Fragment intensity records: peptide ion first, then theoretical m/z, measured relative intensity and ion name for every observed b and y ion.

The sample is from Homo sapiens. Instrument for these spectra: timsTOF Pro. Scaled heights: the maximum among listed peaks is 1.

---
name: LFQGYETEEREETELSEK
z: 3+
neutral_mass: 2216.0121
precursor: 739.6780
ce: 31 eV
Mz: [261.160,363.187,389.218,418.206,446.240,476.271,609.303,625.299,689.820,740.344,756.336,804.865,806.860,886.397,914.908,971.439,978.937,1035.961]
RelativeIntensity: [0.48,0.54,0.50,0.40,0.05,0.31,0.43,0.38,0.45,0.61,0.43,0.48,0.31,0.51,0.87,1.00,0.72,0.22]
ion: ["b2","y3","b3","y7^2","b4","y4","b5","y10^2","y11^2","y12^2","b12^2","y13^2","b13^2","y14^2","y15^2","b16^2","y16^2","b17^2"]

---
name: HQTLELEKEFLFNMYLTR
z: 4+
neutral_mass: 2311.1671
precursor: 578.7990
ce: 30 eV
Mz: [266.125,276.167,367.172,389.251,480.257,552.314,554.785,609.299,628.320,683.354,722.383,797.397,815.417,851.426,1108.563]
RelativeIntensity: [0.39,0.18,0.30,0.82,0.33,1.00,0.30,0.31,0.44,0.72,0.34,0.18,0.24,0.24,0.19]
ion: ["b2","y2","b3","y3","b4","y4","b9^2","b5","b10^2","y5","b6","y6","b13^2","b7","b9"]

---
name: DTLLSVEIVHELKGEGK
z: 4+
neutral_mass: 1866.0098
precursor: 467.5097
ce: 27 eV
Mz: [217.082,390.198,449.243,518.293,631.377,669.375,712.891,760.420,897.479,1109.631]
RelativeIntensity: [1.00,0.49,0.93,0.23,0.48,0.98,0.89,0.42,0.08,0.75]
ion: ["b2","y4","y8^2","y5","y6","y12^2","y13^2","y7","y8","y10"]

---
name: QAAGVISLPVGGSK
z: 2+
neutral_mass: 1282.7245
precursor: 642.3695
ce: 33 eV
Mz: [328.162,348.188,544.309,657.393,744.425,857.509,1013.599,1084.636]
RelativeIntensity: [0.08,0.73,0.24,0.60,0.43,1.00,0.74,0.47]
ion: ["b4","y4","y6","y7","y8","y9","y11","y12"]

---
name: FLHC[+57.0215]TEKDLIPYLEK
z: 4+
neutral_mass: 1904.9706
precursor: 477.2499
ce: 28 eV
Mz: [276.155,389.239,398.219,516.234,552.303,572.776,629.318,649.356,659.297,788.340,916.435,1031.462]
RelativeIntensity: [0.42,0.50,0.48,0.78,1.00,0.56,0.44,0.89,0.30,0.38,0.28,0.34]
ion: ["y2","y3","b3","b8^2","y4","b9^2","b10^2","y5","b5","b6","b7","b8"]